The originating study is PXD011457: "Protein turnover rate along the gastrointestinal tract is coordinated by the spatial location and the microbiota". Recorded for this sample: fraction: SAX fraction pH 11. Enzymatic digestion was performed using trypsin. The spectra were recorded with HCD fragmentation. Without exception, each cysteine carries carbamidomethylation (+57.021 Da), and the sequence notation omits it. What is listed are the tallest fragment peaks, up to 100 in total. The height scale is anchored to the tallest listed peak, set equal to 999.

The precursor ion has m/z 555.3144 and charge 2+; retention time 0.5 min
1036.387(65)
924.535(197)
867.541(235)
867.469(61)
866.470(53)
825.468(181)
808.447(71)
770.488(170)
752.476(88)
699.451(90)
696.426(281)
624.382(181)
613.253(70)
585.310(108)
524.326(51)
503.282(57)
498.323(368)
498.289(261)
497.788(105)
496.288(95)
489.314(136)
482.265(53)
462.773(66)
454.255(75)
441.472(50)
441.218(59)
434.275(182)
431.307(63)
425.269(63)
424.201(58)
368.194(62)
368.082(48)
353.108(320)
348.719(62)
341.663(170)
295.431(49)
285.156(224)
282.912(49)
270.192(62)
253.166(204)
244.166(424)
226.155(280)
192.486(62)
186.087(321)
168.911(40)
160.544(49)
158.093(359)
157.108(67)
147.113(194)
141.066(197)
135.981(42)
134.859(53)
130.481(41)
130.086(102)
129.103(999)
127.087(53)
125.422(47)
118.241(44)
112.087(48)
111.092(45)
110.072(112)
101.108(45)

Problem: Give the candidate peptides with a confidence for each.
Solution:
#1 NAVEHQRKK: 0.99

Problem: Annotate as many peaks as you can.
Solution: 147.113 (y1), 431.307 (y3), 696.426 (y5), 348.719 (y5++), 825.468 (y6), 924.535 (y7), 462.773 (y7++), 498.289 (y8++), 186.087 (b2), 285.156 (b3), 482.265 (b8++), 129.103 (y1-H2O), 130.086 (y1-NH3), 808.447 (y6-NH3), 454.255 (y7-NH3++), 158.093 (a2), 101.108 (imm(K)), 110.072 (imm(H)), 112.087 (imm(R-NH3))

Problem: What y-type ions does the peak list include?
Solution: y1, y3, y5, y6, y7 and y8.